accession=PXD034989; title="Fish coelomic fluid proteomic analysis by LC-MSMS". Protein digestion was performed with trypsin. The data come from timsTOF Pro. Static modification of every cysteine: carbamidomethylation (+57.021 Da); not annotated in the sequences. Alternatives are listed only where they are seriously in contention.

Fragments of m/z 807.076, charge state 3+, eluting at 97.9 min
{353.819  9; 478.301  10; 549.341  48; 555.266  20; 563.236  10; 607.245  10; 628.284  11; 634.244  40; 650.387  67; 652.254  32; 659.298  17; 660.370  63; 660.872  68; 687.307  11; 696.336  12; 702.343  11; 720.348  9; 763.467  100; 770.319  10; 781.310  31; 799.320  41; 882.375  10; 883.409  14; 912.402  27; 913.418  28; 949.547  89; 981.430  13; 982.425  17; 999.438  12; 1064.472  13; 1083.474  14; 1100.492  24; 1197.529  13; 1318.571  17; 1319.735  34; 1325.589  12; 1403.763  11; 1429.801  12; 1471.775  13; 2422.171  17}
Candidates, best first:
  TDGSYGAFLSTPSSVWLTAFIAK (prob. 0.99)
Molecular formula: C113H167N25O34
Theoretical neutral mass: 2418.2107 Da
Bond coverage: 11 of 22
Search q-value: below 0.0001
Precursor neutral mass: 2418.206 Da
Stretches of unproven order: T1-A7, S13-V15, F20-K23
Peak labels:
478.30: y4+
549.34: y5+
650.39: y6+
763.47: y7+
949.55: y8+
1319.74: y12+
660.37: y12++
652.25: b7+
799.32: b8+
912.40: b9+
999.44: b10+
1100.49: b11+
1197.53: b12+
1403.76: y13-NH3+
634.24: b7-H2O+
781.31: b8-H2O+
981.43: b10-H2O+
660.87: y12++ M+1